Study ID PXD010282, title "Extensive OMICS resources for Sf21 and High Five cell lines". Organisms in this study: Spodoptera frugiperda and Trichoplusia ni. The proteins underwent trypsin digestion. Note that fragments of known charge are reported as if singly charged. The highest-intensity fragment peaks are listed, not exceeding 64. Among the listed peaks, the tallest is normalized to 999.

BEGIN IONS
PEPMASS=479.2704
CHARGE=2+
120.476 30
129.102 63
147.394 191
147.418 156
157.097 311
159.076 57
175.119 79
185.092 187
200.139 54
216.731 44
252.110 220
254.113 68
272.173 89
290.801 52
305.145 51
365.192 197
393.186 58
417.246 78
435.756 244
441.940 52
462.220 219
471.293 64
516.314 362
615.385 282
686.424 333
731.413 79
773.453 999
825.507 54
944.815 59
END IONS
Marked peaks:
157.10  a_2
159.08  int SA
175.12  y_1
185.09  b_2
254.11  b_3-18
417.25  y_3
435.76  y_8^2
516.31  y_4
615.39  y_5
686.42  y_6
773.45  y_7
Best hit: SPSAVVIER - very strong
PTMs: none
Elemental formula: C41H72N12O14
Calculated monoisotopic mass: 956.5291 Da
Precursor error: -3.0 ppm
Cleavages seen: 7 of 8
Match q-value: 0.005
Protein match: LIM domain and actin-binding protein 1 isoform X1 (LOC113496135, A0A7E5VRU4)
Measured neutral mass: 956.526 Da